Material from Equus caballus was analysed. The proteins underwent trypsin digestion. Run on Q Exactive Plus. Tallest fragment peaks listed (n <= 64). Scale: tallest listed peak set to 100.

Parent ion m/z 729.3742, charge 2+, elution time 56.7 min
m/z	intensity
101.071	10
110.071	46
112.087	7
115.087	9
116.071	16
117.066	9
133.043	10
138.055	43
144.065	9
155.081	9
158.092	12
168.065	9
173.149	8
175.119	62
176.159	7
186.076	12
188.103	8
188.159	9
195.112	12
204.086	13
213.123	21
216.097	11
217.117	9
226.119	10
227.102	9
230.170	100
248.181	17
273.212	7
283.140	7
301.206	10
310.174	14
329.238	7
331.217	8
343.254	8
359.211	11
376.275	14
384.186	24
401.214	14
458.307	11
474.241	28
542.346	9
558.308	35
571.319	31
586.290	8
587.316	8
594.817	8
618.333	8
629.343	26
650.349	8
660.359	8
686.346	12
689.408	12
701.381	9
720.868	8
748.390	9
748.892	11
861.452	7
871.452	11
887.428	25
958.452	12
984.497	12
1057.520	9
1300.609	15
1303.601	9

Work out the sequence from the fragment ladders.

Neutral precursor mass: 1456.734 Da, from m/z 729.3742 at charge 2+.

y ions in order from the C-terminus, measured from water plus a proton (19.018):
y1 175.119: +156.101 = R
y3 401.214: +226.095 = a gap that fits E + P (order open)
y5 571.319: +170.105 = a gap that fits A + V, or G + L/I (order open)
y6 686.346: +115.027 = D
y(n) 984.497: +298.151 = a gap, not read here
Step from the final y ion to the whole peptide (MH+): 473.24 = a gap that fits D + E, or M(+15.99) + P, after taking off the terminal +229.16 (order open)

b series, N-terminal residue first, counted from a proton (1.007):
b1 359.211: +358.204 = E with the terminal +229.16
b2 474.241: +115.030 = D
b3 587.316: +113.075 = L/I
b(n) 887.428: +300.112 = a gap that fits H + Y, or N + W (order open)
b(n) 958.452: +71.024 = A
b(n) 1057.520: +99.068 = V
Going from the last b ion to the whole peptide (MH+ minus water): 382.21 = a gap, not read here

Given the precursor mass, the b ion at 587.316 and the y ion at 686.346 break bonds that are 185.09 apart: a gap that fits A + N, or G + Q (order open)

Putting the steps together: [TMT6plex]-EDL{185.09}DAV{226.095}R. This is not a full sequence. Each L may be isoleucine.

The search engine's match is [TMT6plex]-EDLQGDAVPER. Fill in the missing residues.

QG accounts for the 185.09 gap (calc. 185.080).
PE accounts for the 226.095 gap (calc. 226.095).
Peptide mass: 1456.736 Da (calculated).

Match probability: 99%
Matched peaks: 101.071: Imm-Q, 112.087: Imm-R-NH3, 158.092: y1-NH3, 175.119: y1, 230.170: tag ion, 331.217: a1, 359.211: b1, 384.186: y3-NH3, 401.214: y3, 474.241: b2, 571.319: y5, 587.316: b3, 686.346: y6, 720.868: precursor-NH3²⁺, 887.428: b6, 958.452: b7, 984.497: y9, 1057.520: b8